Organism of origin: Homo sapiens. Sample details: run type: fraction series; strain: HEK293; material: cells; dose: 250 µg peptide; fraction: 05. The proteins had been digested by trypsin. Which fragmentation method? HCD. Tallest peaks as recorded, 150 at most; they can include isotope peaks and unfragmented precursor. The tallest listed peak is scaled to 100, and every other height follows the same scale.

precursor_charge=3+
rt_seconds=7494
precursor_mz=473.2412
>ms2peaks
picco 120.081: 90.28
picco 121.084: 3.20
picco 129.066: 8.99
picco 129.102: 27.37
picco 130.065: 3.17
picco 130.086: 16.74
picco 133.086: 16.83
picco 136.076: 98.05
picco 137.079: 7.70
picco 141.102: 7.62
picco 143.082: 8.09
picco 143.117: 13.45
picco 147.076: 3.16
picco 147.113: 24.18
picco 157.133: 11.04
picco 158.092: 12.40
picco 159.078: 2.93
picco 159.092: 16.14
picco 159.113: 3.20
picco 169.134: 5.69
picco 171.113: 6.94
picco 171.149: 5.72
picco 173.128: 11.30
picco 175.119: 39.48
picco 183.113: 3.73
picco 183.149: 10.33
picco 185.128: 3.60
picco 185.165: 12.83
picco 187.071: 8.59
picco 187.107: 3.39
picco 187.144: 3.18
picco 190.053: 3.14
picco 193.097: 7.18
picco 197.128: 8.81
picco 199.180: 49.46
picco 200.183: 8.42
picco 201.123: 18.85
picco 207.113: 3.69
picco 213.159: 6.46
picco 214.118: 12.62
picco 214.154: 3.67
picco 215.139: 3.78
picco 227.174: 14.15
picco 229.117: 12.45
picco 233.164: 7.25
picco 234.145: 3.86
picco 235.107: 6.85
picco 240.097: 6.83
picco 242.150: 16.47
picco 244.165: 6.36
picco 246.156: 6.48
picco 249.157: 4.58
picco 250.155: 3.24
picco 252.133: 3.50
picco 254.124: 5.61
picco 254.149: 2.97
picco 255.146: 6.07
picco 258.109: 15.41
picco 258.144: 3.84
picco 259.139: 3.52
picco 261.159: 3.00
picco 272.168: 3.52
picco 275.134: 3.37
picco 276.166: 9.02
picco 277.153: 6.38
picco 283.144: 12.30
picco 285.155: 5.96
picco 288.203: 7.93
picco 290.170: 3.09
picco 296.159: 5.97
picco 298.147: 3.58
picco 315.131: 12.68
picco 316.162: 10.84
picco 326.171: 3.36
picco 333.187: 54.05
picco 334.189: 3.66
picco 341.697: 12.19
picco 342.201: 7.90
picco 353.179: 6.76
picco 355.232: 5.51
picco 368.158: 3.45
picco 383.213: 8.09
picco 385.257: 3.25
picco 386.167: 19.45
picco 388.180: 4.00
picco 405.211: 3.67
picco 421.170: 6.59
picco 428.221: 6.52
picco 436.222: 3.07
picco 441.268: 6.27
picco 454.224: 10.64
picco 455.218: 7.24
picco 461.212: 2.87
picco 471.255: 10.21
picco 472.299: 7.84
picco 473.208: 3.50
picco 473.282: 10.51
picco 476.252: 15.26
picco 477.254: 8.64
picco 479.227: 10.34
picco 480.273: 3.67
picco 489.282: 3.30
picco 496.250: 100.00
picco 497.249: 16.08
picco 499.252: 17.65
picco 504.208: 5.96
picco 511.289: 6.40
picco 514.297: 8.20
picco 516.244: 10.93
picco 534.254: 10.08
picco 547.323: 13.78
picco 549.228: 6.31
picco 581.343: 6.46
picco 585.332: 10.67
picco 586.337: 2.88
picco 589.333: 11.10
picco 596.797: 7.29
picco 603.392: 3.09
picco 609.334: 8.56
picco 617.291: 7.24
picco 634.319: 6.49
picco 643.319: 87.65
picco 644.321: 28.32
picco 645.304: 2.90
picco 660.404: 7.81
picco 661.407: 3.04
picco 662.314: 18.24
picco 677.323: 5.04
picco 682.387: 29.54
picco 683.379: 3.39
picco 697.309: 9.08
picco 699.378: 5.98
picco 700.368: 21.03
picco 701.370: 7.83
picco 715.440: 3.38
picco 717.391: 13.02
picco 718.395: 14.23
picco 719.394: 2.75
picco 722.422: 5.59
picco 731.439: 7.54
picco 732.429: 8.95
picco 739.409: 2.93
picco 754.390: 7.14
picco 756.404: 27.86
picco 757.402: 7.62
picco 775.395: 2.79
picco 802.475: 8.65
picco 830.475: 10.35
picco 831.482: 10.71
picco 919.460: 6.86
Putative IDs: {"AGEQIYIFYGTR": "99%"}
Modifications: none | Chemical formula: C66H96N16O19 | Monoisotopic mass: 1416.7038 Da | Mass error: -1.4 ppm | Bonds covered: 10 of 11 | Species: Homo sapiens
Explained peaks:
* 496.25 = y4
* 136.08 = imm Y
* 120.08 = imm F
* 643.32 = y5
* 333.19 = y3
* 175.12 = y1
* 644.32 = y5 iso1
* 756.40 = y6
* 386.17 = b4
* 662.31 = b6
* 499.25 = b5
* 242.15 = int. QI
* 497.25 = y4 iso1
* 258.11 = b3
* 315.13 = int. GEQ
* 158.09 = y1-NH3
* 316.16 = y3-NH3
* 479.23 = y4-NH3
* 471.26 = a5
* 534.25 = int. EQIY
* 276.17 = y2
* 129.07 = b2
* 187.07 = int. GE
* 137.08 = imm Y iso1
* 757.40 = y6 iso1
* 233.16 = int. IF-CO
* 919.46 = y7
* 240.10 = b3-H2O
* 634.32 = a6
* 277.15 = int. IY
* 214.15 = int. QI-CO
* 405.21 = int. QIY
* 334.19 = y3 iso1
* 259.14 = y2-NH3
* 368.16 = b4-H2O
* 121.08 = imm F iso1
* 261.16 = int. IF
* 159.08 = int. GT
* 775.40 = b7